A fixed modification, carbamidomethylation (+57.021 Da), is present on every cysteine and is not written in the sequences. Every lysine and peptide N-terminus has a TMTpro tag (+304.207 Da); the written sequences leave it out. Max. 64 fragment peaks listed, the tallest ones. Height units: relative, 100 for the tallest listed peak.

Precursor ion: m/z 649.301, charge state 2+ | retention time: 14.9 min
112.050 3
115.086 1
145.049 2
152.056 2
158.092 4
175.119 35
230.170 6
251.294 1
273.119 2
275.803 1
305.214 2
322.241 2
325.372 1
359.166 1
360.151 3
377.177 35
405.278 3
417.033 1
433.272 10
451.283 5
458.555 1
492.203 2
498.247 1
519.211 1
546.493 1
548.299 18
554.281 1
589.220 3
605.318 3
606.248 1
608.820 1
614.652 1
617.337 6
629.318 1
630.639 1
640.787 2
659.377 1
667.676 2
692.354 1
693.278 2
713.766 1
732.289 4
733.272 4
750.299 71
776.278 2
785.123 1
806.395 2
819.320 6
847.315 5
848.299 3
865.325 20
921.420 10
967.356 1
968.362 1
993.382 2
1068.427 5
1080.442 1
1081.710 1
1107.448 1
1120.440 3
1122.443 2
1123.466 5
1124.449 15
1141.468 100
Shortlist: {"QN[Deamidated]GSNDSDR": "high"}
Elemental formula: C43[13C]7H81N15[15N]2O23; Measured neutral mass: 1296.587 Da; Residues whose order the peaks leave open: S7-D8
Explained peaks: 158.092 y1-NH3, 175.119 y1, 273.119 y2-NH3, 305.214 cleaved tag, 359.166 y3-H2O, 360.151 y3-NH3, 377.177 y3, 405.278 a1, 433.272 b1, 492.203 y4, 548.299 b2, 589.220 y5-NH3, 605.318 b3, 606.248 y5, 640.787 precursor-NH3(2+), 692.354 b4, 693.278 y6, 732.289 y7-H2O, 733.272 y7-NH3, 750.299 y7, 806.395 b5, 847.315 y8-H2O, 848.299 y8-NH3, 865.325 y8, 921.420 b6

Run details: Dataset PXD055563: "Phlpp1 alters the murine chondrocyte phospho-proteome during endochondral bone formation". Source organism: Mus musculus. Conditions of this sample: material: chondrocytes; extract: total protein (unenriched); fraction: 02. Enzyme: trypsin. Analysis was carried out on Orbitrap Fusion Lumos.